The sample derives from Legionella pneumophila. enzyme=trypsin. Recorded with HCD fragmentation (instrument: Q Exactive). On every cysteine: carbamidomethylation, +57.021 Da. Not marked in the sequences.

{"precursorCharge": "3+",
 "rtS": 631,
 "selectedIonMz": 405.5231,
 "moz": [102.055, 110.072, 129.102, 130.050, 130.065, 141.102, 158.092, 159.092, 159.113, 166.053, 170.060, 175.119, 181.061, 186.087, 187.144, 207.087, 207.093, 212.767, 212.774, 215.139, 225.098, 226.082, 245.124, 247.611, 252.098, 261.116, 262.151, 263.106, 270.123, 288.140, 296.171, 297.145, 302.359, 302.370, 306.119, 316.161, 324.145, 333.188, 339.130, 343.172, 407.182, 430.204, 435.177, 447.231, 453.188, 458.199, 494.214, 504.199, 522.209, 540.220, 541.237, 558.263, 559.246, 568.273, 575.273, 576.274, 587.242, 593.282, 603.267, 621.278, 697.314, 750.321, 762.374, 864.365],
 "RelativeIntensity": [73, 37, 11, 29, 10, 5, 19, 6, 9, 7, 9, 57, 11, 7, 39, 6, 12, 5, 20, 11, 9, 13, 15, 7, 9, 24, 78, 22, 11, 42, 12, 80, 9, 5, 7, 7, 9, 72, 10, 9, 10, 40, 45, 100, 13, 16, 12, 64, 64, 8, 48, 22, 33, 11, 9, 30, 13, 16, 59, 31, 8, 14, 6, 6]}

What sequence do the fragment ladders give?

Precursor m/z = 405.5231, charge = 3+, neutral mass = 1213.547 Da.

y series read C-terminus first; origin at water plus a proton (19.018):
y1 175.119: +156.101 = R
y2 262.151: +87.032 = S
y3 333.188: +71.037 = A
y4 447.231: +114.043 = N
y5 576.274: +129.043 = E
y7 762.374: +186.100 = a gap, perhaps S + V
Remaining mass between the last y ion and MH+: 452.18 = an unread stretch

Here is the b series, read from the N-terminus and starting from a proton (1.007):
b ion 453.188: +452.181 = an unread stretch
b ion 540.220: +87.032 = S

Joining the ladders at b 540.220 and y 576.274: 99.07 = V

Reading, N- to C-terminus: <452.181>SVENASR (unresolved stretches are given as masses).

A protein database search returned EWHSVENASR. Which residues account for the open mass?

Gap 452.181 -> EWH (452.181)
The peptide's calculated mass is 1213.548 Da.

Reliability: very high
Annotation: 102.055 (a1) | 110.072 (immonium H) | 158.092 (y1-17) | 159.092 (immonium W) | 175.119 (y1) | 186.087 (NA internal) | 207.087 (HS-18 internal) | 225.098 (HS internal) | 245.124 (y2-17) | 262.151 (y2) | 316.161 (y3-17) | 324.145 (WH internal) | 333.188 (y3) | 430.204 (y4-17) | 435.177 (b3-18) | 447.231 (y4) | 453.188 (b3) | 522.209 (b4-18) | 540.220 (b4) | 558.263 (y5-18) | 559.246 (y5-17) | 576.274 (y5) | 621.278 (b5-18) | 750.321 (b6-18) | 762.374 (y7) | 864.365 (b7-18)